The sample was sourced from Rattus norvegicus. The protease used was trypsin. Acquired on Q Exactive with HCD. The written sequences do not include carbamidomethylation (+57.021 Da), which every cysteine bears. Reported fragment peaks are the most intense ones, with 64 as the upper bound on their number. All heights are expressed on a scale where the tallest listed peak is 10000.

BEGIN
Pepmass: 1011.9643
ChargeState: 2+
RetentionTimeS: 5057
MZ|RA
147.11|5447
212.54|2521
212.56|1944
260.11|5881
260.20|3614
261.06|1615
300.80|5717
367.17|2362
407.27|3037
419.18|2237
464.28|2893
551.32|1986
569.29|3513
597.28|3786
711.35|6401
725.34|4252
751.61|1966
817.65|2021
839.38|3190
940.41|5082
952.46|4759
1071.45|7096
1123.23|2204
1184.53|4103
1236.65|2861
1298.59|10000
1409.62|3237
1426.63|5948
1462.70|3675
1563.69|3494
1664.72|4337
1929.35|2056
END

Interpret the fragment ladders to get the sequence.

The precursor at m/z 1011.9643, charge 2+, has a neutral mass of 2021.914 Da.

y series from the C-terminal end, starting value H2O + H+ (19.018):
y1 147.11: +128.09 = K
y2 260.20: +113.09 = L/I
y3 407.27: +147.07 = F
y4 464.28: +57.01 = G
y5 551.32: +87.04 = S
y6 711.35: +160.03 = C(+57.02)
y8 940.41: +229.06 = a gap that fits D + N (order open)
y9 1071.45: +131.04 = M
y10 1184.53: +113.08 = L/I
y11 1298.59: +114.06 = N
y12 1426.63: +128.04 = Q
y13 1563.69: +137.06 = H
y14 1664.72: +101.03 = T
Step from the last y ion to MH+: 358.20 = an unread stretch

In the b series, reading runs from the N-terminus and begins at a proton (1.007):
b(n) 260.11: +259.10 = a gap that fits C(+57.02) + V, or M + Q (order open)
b(n) 597.28: +337.17 = an unread stretch
b(n) 725.34: +128.06 = Q
b(n) 839.38: +114.04 = N
b(n) 952.46: +113.08 = L/I

The complement of y 1664.72 lies 99.10 from b 260.11: V

These singly charged ions give only part of the sequence: [gap 259.10]VTHQNLM[gap 229.06]CSGFLK. Mass does not tell L from I, so L stands for either.

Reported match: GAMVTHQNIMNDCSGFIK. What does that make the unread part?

GAM weighs 259.099, for the gap of 259.10.
ND weighs 229.070, for the gap of 229.06.
Whole peptide: calculated 2021.912 Da, measured 2021.914.

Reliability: very strong, 99%
What each peak is: [(147.11, "y1"), (260.11, "b3"), (260.20, "y2"), (367.17, "int. THQ"), (407.27, "y3"), (464.28, "y4"), (551.32, "y5"), (569.29, "a6"), (597.28, "b6"), (711.35, "y6"), (725.34, "b7"), (839.38, "b8"), (940.41, "y8"), (952.46, "b9"), (1071.45, "y9"), (1184.53, "y10"), (1298.59, "y11"), (1409.62, "y12-NH3"), (1426.63, "y12"), (1563.69, "y13"), (1664.72, "y14")]